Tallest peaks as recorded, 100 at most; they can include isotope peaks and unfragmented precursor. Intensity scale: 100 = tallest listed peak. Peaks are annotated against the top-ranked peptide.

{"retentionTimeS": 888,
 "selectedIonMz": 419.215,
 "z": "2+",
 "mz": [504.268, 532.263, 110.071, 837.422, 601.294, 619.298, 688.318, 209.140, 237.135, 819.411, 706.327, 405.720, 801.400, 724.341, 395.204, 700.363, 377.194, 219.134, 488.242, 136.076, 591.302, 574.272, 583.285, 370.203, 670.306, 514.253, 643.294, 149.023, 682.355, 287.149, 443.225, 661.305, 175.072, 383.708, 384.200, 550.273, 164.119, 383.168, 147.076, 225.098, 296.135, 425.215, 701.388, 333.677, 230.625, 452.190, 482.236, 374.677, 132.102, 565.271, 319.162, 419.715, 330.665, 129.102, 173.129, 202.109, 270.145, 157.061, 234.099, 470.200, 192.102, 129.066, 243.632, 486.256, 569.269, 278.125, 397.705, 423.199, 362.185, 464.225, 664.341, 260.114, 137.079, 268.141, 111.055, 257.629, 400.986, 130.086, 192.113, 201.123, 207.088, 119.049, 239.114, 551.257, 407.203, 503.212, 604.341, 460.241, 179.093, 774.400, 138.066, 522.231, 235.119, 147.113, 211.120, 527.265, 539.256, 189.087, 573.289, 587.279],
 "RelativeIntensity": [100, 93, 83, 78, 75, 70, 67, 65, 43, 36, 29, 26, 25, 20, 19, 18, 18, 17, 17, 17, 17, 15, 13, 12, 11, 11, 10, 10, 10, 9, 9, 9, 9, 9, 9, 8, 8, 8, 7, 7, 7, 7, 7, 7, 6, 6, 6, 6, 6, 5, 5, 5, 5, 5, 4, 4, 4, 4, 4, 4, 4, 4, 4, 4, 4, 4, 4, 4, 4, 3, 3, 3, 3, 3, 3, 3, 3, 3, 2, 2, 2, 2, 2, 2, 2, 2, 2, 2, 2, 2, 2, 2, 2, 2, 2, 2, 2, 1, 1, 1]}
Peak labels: 132.102 = y1; 219.134 = y2; 443.225 = y4; 601.294 = y6; 700.363 = y7; 237.135 = b2; 395.204 = b4; 532.263 = b5; 619.298 = b6; 706.327 = b7; 201.123 = y2-H2O; 425.215 = y4-H2O; 583.285 = y6-H2O; 682.355 = y7-H2O; 377.194 = b4-H2O; 514.253 = b5-H2O; 257.629 = b5-H2O²⁺; 688.318 = b7-H2O; 209.140 = a2; 504.268 = a5; 591.302 = a6; 837.422 = parent; 147.076 = int. SS-CO; 157.061 = int. SS-H2O; 175.072 = int. SS; 207.088 = int. HS-H2O; 211.120 = int. TH-CO; 225.098 = int. HS; 239.114 = int. TH; 278.125 = int. GTH-H2O; 296.135 = int. GTH; 383.168 = int. GTHS; 110.071 = immonium H
Leading candidate: HVGTHSSL
P(correct): 0.99
Lower-ranked matches: nothing close
Modified residues: none | Chemical formula: C35H56N12O12 | Calculated monoisotopic mass: 836.4141 Da | Bond coverage: 6 of 7 | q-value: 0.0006 | Order not fixed by the main ion series: G3-T4

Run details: Organism: Homo sapiens. Recorded for this sample: material: primary tumor tissue (colon); clinical group: colorectal adenocarcinoma; extract: HLA class I peptides (W6/32 immunoprecipitation). Protease treatment was omitted before the peptides were measured. Instrument of acquisition: Orbitrap Ascend.